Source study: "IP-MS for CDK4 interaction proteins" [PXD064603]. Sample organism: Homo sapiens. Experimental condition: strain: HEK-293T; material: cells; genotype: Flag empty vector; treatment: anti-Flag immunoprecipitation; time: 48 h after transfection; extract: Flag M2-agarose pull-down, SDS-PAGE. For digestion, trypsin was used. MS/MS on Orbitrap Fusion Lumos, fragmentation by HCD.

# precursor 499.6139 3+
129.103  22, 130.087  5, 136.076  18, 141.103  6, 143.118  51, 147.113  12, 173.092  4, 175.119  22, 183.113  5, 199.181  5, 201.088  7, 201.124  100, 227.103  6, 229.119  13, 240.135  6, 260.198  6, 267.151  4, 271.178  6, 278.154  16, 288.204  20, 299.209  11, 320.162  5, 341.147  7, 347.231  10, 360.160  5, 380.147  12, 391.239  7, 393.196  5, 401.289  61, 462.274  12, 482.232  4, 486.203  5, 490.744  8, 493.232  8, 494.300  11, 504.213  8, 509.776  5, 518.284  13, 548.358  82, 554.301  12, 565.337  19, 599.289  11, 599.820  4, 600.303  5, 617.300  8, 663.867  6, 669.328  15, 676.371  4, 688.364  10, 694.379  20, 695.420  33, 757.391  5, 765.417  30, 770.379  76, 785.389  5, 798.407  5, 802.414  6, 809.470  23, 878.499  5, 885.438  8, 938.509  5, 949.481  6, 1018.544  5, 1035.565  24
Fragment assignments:
* 175.119 = y1 +R
* 288.204 = y2 +L
* 401.289 = y3 +L
* 548.358 = y4 +F
* 695.420 = y5 +F
* 809.470 = y6 +N
* 938.509 = y7 +E
* 1035.565 = y8 +P
* 518.284 = y8²⁺
* 599.820 = y9²⁺ +Y
* 663.867 = y10²⁺ +K
* 299.209 = b2 +[+57.0215]-IK
* 462.274 = b3 +Y
* 688.364 = b5 +PE
* 802.414 = b6 +N
* 949.481 = b7 +F
* 271.178 = y2-NH3
* 1018.544 = y8-NH3
* 509.776 = y8-NH3²⁺
* 141.103 = b2-H2O²⁺
* 785.389 = b6-NH3
* 393.196 = b6-NH3²⁺
* 143.118 = a1
* 227.103 = internal-PE
* 341.147 = internal-PEN
* 504.213 = internal-YPEN
* 136.076 = immonium Y
Call: [+57.0215]-IKYPENFFLLR (confidence 0.85)
Modifications: carbamidomethylation on the N-terminus
Chemical formula: C73H109N17O17
Calculated monoisotopic mass: 1495.8187 Da
Mass error: +0.8 ppm
Share of listed intensity explained: 48%
Backbone bonds with an ion: 10 of 10
Stretches of unproven order: none